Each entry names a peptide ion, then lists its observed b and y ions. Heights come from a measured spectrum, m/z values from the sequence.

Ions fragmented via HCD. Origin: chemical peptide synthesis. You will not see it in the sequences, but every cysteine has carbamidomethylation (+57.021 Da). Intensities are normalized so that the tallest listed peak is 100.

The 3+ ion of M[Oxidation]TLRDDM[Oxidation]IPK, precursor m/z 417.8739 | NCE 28
147.1128 11 y1
244.1656 77 y2
249.0903 3 b2
252.6461 2 y4++
357.2496 9 y3
374.6683 3 b6++
445.7237 21 y7++
448.1860 2 b7++
502.2657 100 y8++
504.2850 7 y4
552.7896 26 y9++
619.3120 2 y5
734.3389 2 y6
748.3294 3 b6
895.3648 3 b7

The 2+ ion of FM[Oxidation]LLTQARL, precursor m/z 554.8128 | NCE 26
288.2030 4 y2
295.1111 65 b2
359.2401 7 y3
408.1952 35 b3
481.2786 12 y8++
487.2987 13 y4
489.2655 8 b8++
521.2792 8 b4
588.3464 59 y5
622.3269 2 b5
701.4304 50 y6
814.5145 100 y7
961.5499 4 y8

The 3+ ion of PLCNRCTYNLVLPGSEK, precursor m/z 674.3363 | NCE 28
147.1128 5 y1
211.1441 18 b2
259.1345 3 y5++
276.1554 3 y2
315.6765 2 y6++
321.1630 1 b5++
363.1874 3 y3
401.1783 3 b6++
420.2089 5 y4
451.7022 16 b7++
517.2617 100 y5
533.2339 16 b8++
590.2553 82 b9++
630.3457 64 y6
641.3188 2 b5
646.7974 68 b10++
696.3315 21 b11++
729.4141 53 y7
752.8736 7 b12++
768.8956 1 y13++
801.3494 2 b6
825.9171 10 y14++
842.4982 19 y8
902.3971 6 b7
905.9324 58 y15++
956.5411 19 y9
962.4744 21 y16++
1065.4604 7 b8
1119.6045 3 y10
1179.5034 6 b9
1292.5874 3 b10
1391.6559 3 b11
1504.7399 2 b12

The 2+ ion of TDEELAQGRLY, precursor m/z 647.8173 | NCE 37
182.0812 10 y1
217.0819 74 b2
295.1652 7 y2
346.1245 30 b3
451.2664 5 y3
475.1671 14 b4
508.2878 40 y4
588.2512 1 b5
636.3464 44 y5
707.3835 100 y6
820.4676 54 y7
949.5101 28 y8
1000.4694 2 b9
1078.5527 17 y9
1193.5797 4 y10